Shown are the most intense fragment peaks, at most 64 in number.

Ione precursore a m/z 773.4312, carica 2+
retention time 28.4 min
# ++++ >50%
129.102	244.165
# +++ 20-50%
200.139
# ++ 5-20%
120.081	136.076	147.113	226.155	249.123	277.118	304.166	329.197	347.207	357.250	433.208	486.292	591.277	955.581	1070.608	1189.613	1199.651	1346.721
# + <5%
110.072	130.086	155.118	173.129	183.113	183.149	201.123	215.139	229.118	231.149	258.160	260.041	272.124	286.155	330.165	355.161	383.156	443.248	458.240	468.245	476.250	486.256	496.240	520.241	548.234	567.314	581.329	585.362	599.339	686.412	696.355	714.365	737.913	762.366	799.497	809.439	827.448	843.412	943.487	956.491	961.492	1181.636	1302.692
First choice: AKFEN(deam)GVLTVELPK
ID confidence: 99%
Next best: none found
Calculated mass: 1544.8450 Da; Error: +1.8 ppm; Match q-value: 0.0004; Observed mass: 1544.848 Da
Fragment matches:
120.081  imm. F
129.102  y1-18
130.086  y1-17
147.113  y1
173.129  internal TV-28
183.113  b2-17
200.139  b2
201.123  internal TV
215.139  internal LT
226.155  y2-18
229.118  internal VE
244.165  y2
249.123  internal FE-28
272.124  internal N(deam)GV
277.118  internal FE
329.197  b3-18
330.165  internal TVE
347.207  b3
357.250  y3
443.248  internal LTVE
458.240  b4-18
476.250  b4
486.292  y4
520.241  internal KFEN(deam)
585.362  y5
591.277  b5
686.412  y6
737.913  y13(2+)
799.497  y7
943.487  b9-18
955.581  y9
961.492  b9
1070.608  y10
1181.636  y11-18
1189.613  b11
1199.651  y11
1302.692  b12
1346.721  y12

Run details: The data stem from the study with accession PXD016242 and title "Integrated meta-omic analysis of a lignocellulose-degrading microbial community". Sample details: organism: SEM1b microbial consortium (Ruminiclostridium thermocellum, Coprothermobacter proteolyticus, Methanothermobacter thermautotrophicus and others); material: cells from culture; medium: spruce cellulose medium; time: 13 h. The enzyme used for digestion was trypsin. The instrument in this experiment was Q Exactive; ions were fragmented by HCD.